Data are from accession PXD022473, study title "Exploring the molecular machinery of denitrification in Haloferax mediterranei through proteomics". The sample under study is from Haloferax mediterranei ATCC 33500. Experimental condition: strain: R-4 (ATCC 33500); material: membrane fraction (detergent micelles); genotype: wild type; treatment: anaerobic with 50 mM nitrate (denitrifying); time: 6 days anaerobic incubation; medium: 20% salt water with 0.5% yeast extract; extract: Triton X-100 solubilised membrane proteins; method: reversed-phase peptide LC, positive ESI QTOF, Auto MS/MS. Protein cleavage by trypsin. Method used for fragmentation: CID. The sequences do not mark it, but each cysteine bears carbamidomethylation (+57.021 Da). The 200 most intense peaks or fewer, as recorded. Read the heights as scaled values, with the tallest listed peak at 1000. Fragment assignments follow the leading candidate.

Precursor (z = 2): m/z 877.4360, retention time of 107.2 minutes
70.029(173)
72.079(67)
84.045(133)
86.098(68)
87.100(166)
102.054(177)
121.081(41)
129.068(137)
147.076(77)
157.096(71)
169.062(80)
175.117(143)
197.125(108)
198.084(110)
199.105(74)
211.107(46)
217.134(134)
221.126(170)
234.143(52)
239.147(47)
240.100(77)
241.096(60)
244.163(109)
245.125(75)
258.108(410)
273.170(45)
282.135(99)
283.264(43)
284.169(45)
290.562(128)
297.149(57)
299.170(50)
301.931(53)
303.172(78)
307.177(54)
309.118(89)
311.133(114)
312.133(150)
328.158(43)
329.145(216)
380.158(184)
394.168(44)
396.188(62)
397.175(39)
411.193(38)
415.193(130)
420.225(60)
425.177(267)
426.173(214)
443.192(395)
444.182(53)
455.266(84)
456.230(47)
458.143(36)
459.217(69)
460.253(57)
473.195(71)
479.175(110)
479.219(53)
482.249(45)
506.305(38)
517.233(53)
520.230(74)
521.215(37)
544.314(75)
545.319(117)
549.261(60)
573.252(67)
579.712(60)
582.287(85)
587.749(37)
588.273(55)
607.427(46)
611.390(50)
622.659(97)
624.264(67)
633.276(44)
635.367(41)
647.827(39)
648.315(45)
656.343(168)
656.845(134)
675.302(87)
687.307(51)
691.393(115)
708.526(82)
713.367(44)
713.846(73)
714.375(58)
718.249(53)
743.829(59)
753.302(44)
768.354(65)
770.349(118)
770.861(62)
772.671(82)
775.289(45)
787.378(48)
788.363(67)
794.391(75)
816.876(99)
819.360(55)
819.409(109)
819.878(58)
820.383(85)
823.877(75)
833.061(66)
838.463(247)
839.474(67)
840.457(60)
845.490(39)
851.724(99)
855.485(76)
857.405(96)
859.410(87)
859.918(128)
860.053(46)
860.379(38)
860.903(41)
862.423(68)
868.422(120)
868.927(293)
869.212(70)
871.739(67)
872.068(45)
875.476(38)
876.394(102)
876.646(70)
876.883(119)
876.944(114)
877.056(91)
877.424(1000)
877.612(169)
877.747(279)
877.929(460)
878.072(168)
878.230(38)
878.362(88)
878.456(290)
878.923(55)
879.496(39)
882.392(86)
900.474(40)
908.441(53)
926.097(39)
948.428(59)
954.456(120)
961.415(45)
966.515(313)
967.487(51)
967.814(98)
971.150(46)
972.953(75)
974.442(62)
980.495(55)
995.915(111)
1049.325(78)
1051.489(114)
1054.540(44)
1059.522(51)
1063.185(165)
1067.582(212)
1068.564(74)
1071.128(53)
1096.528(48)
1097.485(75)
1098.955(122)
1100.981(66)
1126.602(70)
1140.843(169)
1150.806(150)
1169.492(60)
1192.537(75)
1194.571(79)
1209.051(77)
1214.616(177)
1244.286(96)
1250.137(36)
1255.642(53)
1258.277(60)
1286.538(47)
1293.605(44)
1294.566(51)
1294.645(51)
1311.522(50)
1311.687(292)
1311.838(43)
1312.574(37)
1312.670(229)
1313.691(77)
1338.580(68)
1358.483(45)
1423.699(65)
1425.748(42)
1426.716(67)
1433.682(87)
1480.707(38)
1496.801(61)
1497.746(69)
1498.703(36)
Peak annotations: y1 +R 175.117, y2 +Q 303.172, y4 +QL 544.314, y5 +F 691.393, y6 +F 838.463, y7 +Q 966.515, y8 +T 1067.582, y9 +F 1214.616, y10 +P 1311.687, y10^2+ 656.343, y11 +N 1425.748, y11^2+ 713.367, b2 +EQ 258.108, b3 +A 329.145, b4 +N 443.192, b6 +PF 687.307, b7 +T 788.363, y10-NH3 1294.645, y10-NH3^2+ 647.827, b2-H2O 240.100, b3-H2O 311.133, b4-H2O 425.177, b7-H2O 770.349, b10-H2O 1192.537, b12-H2O 1433.682, a1 102.054, a4 415.193, prec-H2O^2+ 868.422, prec-NH3^2+ 868.927, imm E-H2O 84.045, imm L/I 86.098, y10^2+ isotope 656.845, y6 isotope 839.474
Candidate: EQANPFTQFFQLQR
Confidence in the match: very strong
Could also be: none found
Molecular formula: C80H116N22O23 | Monoisotopic mass: 1752.8584 Da | Error: -0.5 ppm | Bonds covered: 11 of 13 | Taxon: Haloferax mediterranei | Specificity: one end was not made by the enzyme | Order not fixed by the main ion series: E1-Q2, Q11-L12